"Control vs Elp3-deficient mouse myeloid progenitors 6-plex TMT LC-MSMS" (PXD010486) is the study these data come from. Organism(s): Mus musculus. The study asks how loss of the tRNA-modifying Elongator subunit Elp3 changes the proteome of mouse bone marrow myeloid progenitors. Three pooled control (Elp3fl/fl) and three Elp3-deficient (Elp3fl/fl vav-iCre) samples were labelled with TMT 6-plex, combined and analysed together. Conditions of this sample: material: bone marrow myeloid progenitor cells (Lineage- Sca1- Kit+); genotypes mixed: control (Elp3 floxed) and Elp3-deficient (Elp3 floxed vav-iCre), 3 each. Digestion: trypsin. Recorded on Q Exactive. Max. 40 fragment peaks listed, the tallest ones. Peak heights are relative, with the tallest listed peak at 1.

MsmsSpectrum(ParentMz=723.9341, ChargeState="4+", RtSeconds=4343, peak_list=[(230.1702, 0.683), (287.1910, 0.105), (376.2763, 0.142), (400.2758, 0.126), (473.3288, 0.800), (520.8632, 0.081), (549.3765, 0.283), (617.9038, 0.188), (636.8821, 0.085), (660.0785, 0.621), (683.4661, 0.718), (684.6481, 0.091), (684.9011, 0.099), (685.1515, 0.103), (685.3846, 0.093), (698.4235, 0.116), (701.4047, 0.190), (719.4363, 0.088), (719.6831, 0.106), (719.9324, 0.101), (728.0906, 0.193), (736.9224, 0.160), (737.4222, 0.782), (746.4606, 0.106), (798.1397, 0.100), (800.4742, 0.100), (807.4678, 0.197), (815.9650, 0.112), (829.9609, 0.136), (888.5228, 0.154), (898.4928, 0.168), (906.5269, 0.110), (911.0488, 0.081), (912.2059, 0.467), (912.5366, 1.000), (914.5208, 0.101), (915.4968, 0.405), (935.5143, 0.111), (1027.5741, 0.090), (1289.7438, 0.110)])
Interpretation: (+229.16)-GITGIEDK(+229.16)EAWHGK(+229.16)PLPK(+229.16), very high
PTMs: a TMT 6/10/11-plex tag on the N-terminus, a TMT 6/10/11-plex tag on K8, a TMT 6/10/11-plex tag on K14 and a TMT 6/10/11-plex tag on K18; Elemental formula: C122[13C]16H222N28[15N]4O34; Calculated mass: 2891.7044 Da; Matched intensity: 69%; Precursor neutral mass: 2891.707 Da; Order taken from the database: G4-E6, P15-L16
Peaks accounted for:
230.1702,cleaved tag
287.1910,b1
376.2763,y1
400.2758,b2
473.3288,y2
520.8632,y5++
549.3765,y6++
617.9038,y7++
636.8821,b8++
660.0785,y11+++
683.4661,y4
698.4235,y12+++
701.4047,b9++
719.4363,precursor-H2O++++
719.6831,precursor-NH3++++
719.9324,precursor-NH3++++ M+1
736.9224,b10++
737.4222,b14+++
746.4606,y9++
798.1397,y15+++
800.4742,b6
807.4678,b16+++
829.9609,b11++
898.4928,b12++
915.4968,b7